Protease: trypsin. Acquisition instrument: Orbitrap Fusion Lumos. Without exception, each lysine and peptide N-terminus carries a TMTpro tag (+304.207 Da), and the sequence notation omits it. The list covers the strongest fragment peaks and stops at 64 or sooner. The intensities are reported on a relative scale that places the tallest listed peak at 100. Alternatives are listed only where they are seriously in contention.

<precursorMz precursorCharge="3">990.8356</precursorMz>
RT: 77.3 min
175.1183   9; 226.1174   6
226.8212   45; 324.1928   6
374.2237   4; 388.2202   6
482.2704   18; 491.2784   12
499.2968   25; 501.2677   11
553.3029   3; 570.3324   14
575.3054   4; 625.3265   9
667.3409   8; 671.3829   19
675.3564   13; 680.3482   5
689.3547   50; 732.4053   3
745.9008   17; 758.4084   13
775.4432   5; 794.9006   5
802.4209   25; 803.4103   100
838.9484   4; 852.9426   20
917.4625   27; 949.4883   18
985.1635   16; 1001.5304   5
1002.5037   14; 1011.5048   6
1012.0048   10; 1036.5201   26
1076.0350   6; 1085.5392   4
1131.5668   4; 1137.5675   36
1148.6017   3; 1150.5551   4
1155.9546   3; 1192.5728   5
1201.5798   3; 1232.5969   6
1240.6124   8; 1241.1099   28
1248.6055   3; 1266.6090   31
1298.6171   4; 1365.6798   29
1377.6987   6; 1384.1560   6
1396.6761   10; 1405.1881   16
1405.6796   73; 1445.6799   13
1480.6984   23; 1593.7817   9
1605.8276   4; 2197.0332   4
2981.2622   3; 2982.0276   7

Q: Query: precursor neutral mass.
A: The calculation (m/z − 1.00728) × 3 returns 2969.485 Da.

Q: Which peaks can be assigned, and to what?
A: 175.12 = y1 +R | 499.30 = y4 +PQV | 570.33 = y5 +A | 671.38 = y6 +T | 802.42 = y7 +M | 949.49 = y8 +F | 1036.52 = y9 +S | 1137.57 = y10 +T | 1266.61 = y11 +E | 1365.68 = y12 +V | 1480.70 = y13 +D | 1593.78 = y14 +I | 1240.61 = y21++ | 491.28 = b2 +AD | 324.19 = b3++ +R | 775.44 = b4 +Q | 388.22 = b4++ | 1001.53 = b6 +PE | 501.27 = b6++ | 1148.60 = b7 +F | 625.33 = b8++ +T | 1377.70 = b9 +Q | 689.35 = b9++ | 745.90 = b10++ +I | 1605.83 = b11 +D | 803.41 = b11++ | 852.94 = b12++ +V | 917.46 = b13++ +E | 1011.50 = b15++ +TS | 1150.56 = b17++ +FM | 482.27 = y4-NH3 | 553.30 = y5-NH3 | 1248.61 = y11-H2O | 758.41 = b4-NH3 | 1131.57 = b7-NH3 | 680.35 = b9-H2O++ | 794.90 = b11-NH3++ | 1002.50 = b15-H2O++ | 1076.04 = b16-H2O++ | 1192.57 = b18-NH3++ | 985.16 = precursor-NH3+++ | 226.12 = internal QP | 1012.00 = b15++ iso1

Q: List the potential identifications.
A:
* ADRQPEFTQIDVETSFMTAPQVR, probability 0.99